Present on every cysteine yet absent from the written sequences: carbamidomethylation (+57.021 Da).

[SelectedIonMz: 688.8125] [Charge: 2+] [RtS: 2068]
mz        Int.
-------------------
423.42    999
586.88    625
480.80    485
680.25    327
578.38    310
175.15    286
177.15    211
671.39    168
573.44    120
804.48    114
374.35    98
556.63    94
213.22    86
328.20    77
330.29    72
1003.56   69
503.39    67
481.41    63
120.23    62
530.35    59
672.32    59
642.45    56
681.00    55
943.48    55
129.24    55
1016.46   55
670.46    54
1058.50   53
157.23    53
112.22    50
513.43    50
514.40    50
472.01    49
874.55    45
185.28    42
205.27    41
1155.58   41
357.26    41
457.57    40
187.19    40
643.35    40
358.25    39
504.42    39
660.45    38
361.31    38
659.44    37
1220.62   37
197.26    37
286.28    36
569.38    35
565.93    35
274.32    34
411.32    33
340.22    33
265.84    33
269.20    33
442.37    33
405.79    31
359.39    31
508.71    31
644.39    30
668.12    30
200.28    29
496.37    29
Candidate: unidentified
Measured neutral mass: 1375.610 Da

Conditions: Recorded for this sample: organism: Salmonella enterica serovar Typhimurium; material: cells; medium: M9CA medium with glucose. Digested with trypsin. The measurements were made on Orbitrap Fusion Lumos. Fragment tolerance: 0.5 m/z.